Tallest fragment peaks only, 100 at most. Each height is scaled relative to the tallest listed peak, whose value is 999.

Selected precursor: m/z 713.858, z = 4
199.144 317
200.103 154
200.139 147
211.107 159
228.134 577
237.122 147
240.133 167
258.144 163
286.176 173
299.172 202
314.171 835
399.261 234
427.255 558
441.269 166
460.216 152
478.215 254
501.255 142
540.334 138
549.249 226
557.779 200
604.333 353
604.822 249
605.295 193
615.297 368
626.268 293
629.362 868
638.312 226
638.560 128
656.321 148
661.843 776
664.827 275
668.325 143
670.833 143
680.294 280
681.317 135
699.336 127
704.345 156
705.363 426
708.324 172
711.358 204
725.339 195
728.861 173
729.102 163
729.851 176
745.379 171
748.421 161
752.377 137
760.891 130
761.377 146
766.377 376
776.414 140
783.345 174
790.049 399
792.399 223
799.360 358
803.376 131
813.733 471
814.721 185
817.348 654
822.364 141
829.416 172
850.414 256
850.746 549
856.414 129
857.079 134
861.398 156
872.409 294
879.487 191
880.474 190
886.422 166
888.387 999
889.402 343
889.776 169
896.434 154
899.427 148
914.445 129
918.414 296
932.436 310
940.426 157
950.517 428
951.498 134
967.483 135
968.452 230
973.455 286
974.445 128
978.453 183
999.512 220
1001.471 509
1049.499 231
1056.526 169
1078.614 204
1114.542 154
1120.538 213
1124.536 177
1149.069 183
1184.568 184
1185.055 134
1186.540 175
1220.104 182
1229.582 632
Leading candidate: SVVQAAGAGDAKALKDSYAAYM[Oxidation]KYTEK (90%)
PTMs: oxidation on M22 | Monoisotopic mass: 2851.4062 Da | Matched intensity: 13% | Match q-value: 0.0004 | Neutral mass: 2851.403 Da
Identified fragments: 258.144 y2-H2O | 286.176 b3 | 766.377 y21^3 | 776.414 b17-H2O^2 | 790.049 y22^3 | 813.733 y23^3 | 856.414 b10 | 899.427 y15^2 | 978.453 y7 | 1049.499 y8 | 1056.526 y18^2 | 1120.538 y9 | 1149.069 y21^2 | 1184.568 y22^2 | 1220.104 y23^2
Another precursor seems to contribute: VVDLIAHMAKEDS, charge 2, m/z 714.36; its peaks: 199.144 b2 | 314.171 b3 | 427.255 b4 | 478.215 y4 | 549.249 y5 | 680.294 y6 | 817.348 y7 | 888.387 y8 | 950.517 b9 | 1001.471 y9 | 1078.614 b10 | 1229.582 y11

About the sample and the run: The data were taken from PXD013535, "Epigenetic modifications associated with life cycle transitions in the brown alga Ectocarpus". Sample species: Ectocarpus siliculosus. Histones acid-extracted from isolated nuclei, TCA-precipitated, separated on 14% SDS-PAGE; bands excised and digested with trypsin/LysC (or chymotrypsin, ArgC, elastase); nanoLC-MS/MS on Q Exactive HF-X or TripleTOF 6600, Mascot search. Conditions of this sample: strain: Ec32; material: histones from isolated nuclei; extract: acid-extracted histones, SDS-PAGE gel band, protease digest. Digestion protease: trypsin. Instrument: Q Exactive HF-X (fragmentation by HCD).